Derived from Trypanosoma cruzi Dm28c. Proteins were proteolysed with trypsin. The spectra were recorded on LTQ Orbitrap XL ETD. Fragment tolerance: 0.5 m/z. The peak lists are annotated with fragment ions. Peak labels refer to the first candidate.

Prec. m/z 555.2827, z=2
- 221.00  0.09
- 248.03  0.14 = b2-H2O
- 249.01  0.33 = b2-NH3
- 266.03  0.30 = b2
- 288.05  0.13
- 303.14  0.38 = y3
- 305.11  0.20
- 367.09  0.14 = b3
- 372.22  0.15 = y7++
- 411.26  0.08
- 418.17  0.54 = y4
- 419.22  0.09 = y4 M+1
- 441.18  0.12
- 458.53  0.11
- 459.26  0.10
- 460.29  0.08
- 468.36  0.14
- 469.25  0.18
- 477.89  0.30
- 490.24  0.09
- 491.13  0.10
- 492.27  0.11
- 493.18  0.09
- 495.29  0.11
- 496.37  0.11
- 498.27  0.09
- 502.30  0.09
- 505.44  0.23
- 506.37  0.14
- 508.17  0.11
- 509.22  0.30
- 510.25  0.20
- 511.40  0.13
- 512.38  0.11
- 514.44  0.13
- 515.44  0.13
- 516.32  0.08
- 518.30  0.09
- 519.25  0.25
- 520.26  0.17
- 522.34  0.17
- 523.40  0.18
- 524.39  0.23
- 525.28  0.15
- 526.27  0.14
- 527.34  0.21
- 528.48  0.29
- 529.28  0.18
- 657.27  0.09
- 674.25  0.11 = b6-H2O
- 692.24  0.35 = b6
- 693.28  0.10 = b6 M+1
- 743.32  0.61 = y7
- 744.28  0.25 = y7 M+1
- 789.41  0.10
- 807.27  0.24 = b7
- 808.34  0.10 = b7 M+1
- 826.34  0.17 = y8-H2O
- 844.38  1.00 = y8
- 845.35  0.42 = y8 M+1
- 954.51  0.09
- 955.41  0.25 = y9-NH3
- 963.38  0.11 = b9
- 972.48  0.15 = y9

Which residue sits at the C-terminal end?
Lysine, i.e. K.

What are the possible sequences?
- HQTPLDDGVK - almost certain, 99%

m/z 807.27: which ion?
The ion b7 gives the peak at m/z 807.27; it corresponds to the first 7 residues (HQTPLDD), charge 1+.